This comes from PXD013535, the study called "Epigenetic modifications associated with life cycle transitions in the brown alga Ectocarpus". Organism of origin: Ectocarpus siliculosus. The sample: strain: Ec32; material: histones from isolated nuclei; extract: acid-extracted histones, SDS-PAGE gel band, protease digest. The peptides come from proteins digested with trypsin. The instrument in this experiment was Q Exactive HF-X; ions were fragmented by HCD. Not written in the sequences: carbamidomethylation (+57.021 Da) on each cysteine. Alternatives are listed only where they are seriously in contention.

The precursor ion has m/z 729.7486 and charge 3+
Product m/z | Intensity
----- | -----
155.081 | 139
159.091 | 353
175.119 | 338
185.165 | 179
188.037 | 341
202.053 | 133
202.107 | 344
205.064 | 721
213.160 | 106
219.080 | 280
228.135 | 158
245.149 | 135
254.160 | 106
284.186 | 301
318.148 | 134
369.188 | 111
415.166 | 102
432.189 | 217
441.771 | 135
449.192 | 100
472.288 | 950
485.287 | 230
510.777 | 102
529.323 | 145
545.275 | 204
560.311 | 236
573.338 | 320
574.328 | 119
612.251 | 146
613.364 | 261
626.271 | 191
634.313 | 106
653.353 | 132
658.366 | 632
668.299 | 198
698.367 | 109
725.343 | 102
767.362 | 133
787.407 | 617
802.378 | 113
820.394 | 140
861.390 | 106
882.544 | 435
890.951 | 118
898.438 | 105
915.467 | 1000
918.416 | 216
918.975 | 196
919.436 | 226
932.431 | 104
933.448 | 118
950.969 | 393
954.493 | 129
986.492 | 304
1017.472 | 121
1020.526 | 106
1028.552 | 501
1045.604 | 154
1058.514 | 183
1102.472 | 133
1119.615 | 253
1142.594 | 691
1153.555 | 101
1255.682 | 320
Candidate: PPSSRPLDGLVWPLVPNSKK 90%
Modified residues: none
Bonds covered: 5 of 19
Protein: Uncharacterized protein (Esi_0000_0251, D8LB55)
Location: 2-21
Species: Ectocarpus siliculosus
Precursor neutral mass: 2186.224 Da
Order taken from the database: P2-L10, P13-V15, P16-K20
Marked peaks: 159.091: imm(W), 441.771: y8++, 510.777: b10++, 560.311: b11++, 573.338: y5, 653.353: b12++, 882.544: y8, 1045.604: y19++, 1119.615: b11